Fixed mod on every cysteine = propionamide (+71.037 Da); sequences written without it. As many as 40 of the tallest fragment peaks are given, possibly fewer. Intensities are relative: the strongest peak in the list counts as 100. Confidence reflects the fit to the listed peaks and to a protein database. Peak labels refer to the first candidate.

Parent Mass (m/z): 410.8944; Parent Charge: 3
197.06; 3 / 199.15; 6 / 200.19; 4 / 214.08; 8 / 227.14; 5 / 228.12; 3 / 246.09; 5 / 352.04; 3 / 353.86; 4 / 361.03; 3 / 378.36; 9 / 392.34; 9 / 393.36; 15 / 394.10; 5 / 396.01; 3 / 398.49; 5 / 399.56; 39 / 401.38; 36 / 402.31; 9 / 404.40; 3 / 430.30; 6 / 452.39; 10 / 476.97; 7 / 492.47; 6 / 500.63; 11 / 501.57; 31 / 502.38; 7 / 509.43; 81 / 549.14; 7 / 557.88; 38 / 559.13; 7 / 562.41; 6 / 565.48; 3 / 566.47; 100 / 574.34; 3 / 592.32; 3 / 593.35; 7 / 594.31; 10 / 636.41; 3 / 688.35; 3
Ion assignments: y4+ = 430.30 | y6+ +EE = 688.35 | y8++ +SK = 452.39 | y9++ +N = 509.43 | y10++ +N = 566.47 | b2+ +VN = 214.08 | b7++ = 401.38 | b2-NH3+ = 197.06 | b7-H2O++ = 392.34 | y9-H2O++ or y9-NH3++ = 500.63
Proposed sequence: VNNSKEEGLLK
Assignment confidence: 99%
Mods: none
Elemental formula: C52H91N15O19
Monoisotopic mass: 1229.6616 Da
Matched intensity: 51%
Bonds covered: 5 of 10
Residues the ladder does not order: S4-K5, G8-K11

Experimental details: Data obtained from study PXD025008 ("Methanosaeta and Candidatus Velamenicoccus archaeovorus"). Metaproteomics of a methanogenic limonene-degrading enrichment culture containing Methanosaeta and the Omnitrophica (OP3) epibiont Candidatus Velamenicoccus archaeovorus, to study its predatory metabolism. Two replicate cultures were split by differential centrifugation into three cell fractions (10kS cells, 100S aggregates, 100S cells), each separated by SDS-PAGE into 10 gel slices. Sample conditions: run type: fraction series; organism: Methanosaeta and Candidatus Velamenicoccus archaeovorus (enrichment culture); material: cells; medium: methanogenic medium with limonene as carbon source; extract: 10 000 S pellet (10kS cells); fraction: gel slice 02. enzyme=trypsin. Peptides were fragmented with CID and the spectra were recorded on LTQ Orbitrap Velos. Fragment m/z values are accurate only to about 0.5.